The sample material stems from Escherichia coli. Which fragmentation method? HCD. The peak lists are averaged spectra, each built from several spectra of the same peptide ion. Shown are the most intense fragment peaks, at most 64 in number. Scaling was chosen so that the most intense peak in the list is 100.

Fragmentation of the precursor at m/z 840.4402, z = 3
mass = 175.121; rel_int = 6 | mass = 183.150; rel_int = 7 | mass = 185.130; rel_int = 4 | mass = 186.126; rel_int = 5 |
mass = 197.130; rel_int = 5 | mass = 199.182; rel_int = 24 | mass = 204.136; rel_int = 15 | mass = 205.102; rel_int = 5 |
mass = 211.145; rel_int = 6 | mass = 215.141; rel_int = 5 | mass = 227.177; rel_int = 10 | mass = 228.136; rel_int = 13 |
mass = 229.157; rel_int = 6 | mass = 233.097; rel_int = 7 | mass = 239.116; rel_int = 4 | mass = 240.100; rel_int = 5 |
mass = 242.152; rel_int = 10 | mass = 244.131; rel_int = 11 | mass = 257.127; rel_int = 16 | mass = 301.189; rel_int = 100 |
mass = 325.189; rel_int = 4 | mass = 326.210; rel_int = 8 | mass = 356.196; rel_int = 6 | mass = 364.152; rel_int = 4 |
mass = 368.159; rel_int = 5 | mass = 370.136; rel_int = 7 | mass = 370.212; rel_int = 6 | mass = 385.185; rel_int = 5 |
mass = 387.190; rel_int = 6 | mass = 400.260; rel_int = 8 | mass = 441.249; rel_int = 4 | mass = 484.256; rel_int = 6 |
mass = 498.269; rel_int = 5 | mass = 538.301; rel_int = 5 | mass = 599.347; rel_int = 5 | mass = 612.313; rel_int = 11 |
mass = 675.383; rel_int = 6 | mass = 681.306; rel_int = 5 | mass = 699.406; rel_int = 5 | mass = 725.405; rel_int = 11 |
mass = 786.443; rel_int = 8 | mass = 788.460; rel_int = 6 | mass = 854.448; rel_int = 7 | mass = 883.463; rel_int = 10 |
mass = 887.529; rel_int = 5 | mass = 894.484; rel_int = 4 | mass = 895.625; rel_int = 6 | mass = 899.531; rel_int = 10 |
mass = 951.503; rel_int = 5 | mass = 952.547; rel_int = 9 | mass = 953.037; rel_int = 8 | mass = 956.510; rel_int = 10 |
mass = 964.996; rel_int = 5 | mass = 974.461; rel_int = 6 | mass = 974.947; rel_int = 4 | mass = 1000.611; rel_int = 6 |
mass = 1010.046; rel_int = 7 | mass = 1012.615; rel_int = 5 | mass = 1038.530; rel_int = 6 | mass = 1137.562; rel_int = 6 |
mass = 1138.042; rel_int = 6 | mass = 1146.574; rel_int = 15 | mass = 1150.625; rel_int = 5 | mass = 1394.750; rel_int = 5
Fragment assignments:
* 952.547 = y18++
* 953.037 = y18++ 13C
* 1010.046 = y19++
* 854.448 = y16++
* 370.136 = b4-H2O
* 229.157 = y2-NH3
* 1137.562 = b22++
* 1394.750 = y13
Interpretation: DAT[+43.0058]GIDPVSLIAFDKVVMTADAVK - 0.60 / anything else - 0.40